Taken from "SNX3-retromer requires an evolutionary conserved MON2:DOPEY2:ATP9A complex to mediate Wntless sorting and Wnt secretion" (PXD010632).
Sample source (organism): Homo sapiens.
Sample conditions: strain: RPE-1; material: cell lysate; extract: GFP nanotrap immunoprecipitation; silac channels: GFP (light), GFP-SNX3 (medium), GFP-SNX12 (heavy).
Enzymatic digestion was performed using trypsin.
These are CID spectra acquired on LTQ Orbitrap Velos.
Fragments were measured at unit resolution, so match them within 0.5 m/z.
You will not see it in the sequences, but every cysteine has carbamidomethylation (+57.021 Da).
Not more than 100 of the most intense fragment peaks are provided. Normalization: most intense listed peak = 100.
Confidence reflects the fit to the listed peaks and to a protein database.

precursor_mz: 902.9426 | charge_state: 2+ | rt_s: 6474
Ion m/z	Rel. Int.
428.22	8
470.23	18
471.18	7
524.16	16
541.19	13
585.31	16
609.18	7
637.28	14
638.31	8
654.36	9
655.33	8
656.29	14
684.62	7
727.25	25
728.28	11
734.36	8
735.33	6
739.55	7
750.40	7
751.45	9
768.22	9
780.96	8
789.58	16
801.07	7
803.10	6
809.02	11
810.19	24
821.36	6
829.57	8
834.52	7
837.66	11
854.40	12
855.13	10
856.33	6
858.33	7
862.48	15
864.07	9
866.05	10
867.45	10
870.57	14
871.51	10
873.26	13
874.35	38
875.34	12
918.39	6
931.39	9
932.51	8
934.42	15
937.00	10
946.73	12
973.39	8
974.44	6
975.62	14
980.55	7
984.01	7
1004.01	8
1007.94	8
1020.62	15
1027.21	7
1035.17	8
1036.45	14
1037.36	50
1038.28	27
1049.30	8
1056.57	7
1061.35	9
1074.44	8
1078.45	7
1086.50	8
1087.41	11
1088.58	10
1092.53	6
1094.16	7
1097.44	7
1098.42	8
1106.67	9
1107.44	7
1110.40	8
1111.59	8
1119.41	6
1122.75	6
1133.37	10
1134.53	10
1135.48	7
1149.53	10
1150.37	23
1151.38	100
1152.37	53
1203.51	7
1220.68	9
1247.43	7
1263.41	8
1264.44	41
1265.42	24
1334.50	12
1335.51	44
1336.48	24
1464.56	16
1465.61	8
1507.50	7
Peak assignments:
585.31 y5
656.29 y6 +A
727.25 y7 +A
874.35 y8 +M[Oxidation]
1037.36 y9 +Y
1151.38 y10 +N
1264.44 y11 +I
1335.51 y12 +A
1464.56 y13 +E
789.58 y14(2+) +L
541.19 b5
654.36 b6 +I
768.22 b7 +N
931.39 b8 +Y
1078.45 b9 +M[Oxidation]
1149.53 b10 +A
1507.50 b14
1133.37 y10-H2O
1247.43 y11-NH3
524.16 b5-NH3
637.28 b6-NH3
750.40 b7-H2O
1061.35 b9-NH3
1203.51 b11-NH3
470.23 y4 or b4
728.28 y7 M+1
875.34 y8 M+1
1038.28 y9 M+1
1152.37 y10 M+1
1265.42 y11 M+1
1336.48 y12 M+1
1465.61 y13 M+1
Best match: LNLEAINYM[Oxidation]AADGDFK[Label:2H(4)]
Conf.: confident, 99%
Mods: oxidation on M9 and a SILAC label on K16; Calculated monoisotopic mass: 1803.8651 Da; Share of listed intensity explained: 52%; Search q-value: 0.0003